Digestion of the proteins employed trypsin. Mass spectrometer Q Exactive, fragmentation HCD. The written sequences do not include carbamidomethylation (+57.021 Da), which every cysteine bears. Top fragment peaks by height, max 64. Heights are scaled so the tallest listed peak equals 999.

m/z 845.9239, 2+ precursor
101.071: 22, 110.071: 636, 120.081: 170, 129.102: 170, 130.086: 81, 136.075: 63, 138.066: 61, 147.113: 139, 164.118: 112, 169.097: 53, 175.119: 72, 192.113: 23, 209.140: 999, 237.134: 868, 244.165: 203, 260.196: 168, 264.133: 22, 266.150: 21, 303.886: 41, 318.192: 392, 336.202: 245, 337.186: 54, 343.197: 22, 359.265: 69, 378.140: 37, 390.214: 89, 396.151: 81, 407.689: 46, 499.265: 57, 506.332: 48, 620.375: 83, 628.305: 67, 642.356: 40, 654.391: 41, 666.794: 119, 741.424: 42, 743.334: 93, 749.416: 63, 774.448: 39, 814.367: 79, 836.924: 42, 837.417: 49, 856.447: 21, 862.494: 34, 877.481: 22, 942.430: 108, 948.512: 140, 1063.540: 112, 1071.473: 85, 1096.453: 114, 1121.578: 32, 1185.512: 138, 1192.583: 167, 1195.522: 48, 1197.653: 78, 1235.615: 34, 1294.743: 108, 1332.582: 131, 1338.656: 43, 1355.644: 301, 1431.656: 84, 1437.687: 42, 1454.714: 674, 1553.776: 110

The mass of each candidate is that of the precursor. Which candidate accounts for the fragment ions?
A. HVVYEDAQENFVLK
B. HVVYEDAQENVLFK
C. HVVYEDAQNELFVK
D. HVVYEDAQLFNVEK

Select A (HVVYEDAQENFVLK).

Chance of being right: 0.99
Peaks accounted for: 209.140 a2 | 237.134 b2 | 1454.714 y12 | 110.071 Imm-H | 318.192 b3-H2O | 1355.644 y11 | 336.202 b3 | 129.102 y1-H2O | 120.081 Imm-F | 260.196 y2 | 1192.583 y10 | 948.512 y8 | 147.113 y1 | 1185.512 b10 | 1332.582 b11 | 666.794 b11 2+ | 1063.540 y9 | 1553.776 y13 | 942.430 b8 | 743.334 b6 | 1071.473 b9 | 1431.656 b12 | 620.375 y5 | 130.086 y1-NH3 | 814.367 b7 | 359.265 y3 | 628.305 b5 | 136.075 Imm-Y | 749.416 y6 | 499.265 b4 | 837.417 precursor-NH3 2+ | 506.332 y4 | 407.689 b7 2+ | 1437.687 y12-NH3 | 836.924 precursor-H2O 2+ | 877.481 y7 | 101.071 Imm-Q